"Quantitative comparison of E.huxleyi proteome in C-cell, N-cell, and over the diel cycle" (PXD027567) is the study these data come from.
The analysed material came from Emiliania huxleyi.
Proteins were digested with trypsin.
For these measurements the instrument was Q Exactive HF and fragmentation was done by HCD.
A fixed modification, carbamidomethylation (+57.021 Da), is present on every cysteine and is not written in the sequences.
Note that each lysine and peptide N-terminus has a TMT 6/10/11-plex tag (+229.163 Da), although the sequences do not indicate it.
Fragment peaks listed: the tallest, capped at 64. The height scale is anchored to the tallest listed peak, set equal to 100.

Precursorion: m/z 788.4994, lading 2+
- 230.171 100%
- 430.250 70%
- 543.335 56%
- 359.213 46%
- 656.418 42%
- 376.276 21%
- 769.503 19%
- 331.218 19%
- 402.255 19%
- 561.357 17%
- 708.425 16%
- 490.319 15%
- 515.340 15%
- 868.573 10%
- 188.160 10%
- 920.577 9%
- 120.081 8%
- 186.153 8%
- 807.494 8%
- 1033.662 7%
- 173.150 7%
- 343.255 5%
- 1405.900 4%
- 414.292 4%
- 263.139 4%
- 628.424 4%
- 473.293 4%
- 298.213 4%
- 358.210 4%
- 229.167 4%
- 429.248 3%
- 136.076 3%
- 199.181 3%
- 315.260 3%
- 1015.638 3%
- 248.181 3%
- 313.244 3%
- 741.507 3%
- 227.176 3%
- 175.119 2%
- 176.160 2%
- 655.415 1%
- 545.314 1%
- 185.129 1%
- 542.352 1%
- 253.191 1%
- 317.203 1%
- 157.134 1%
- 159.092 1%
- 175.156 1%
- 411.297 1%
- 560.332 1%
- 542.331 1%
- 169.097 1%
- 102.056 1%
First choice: EAILLVFANK
Probability: 70%
Not ruled out: EALLLVFANK - 25%
Leucine and isoleucine cannot be told apart here.
Annotation, taking the likeliest candidate: imm(E) = 102.056 | imm(F) = 120.081 | internal-AI-CO = 157.134 | internal-AI = 185.129 | internal-IL-CO = 199.181 | internal-IL = 227.176 | tag ion = 230.171 | internal-AIL = 298.213 | a1 = 331.218 | b1 = 359.213 | y1 = 376.276 | a2 = 402.255 | internal-AILL = 411.297 | b2 = 430.250 | y2-NH3 = 473.293 | y2 = 490.319 | a3 = 515.340 | b3 = 543.335 | y3 = 561.357 | a4 = 628.424 | b4 = 656.418 | y4 = 708.425 | a5 = 741.507 | b5 = 769.503 | y5 = 807.494 | b6 = 868.573 | y6 = 920.577 | b7 = 1015.638 | y7 = 1033.662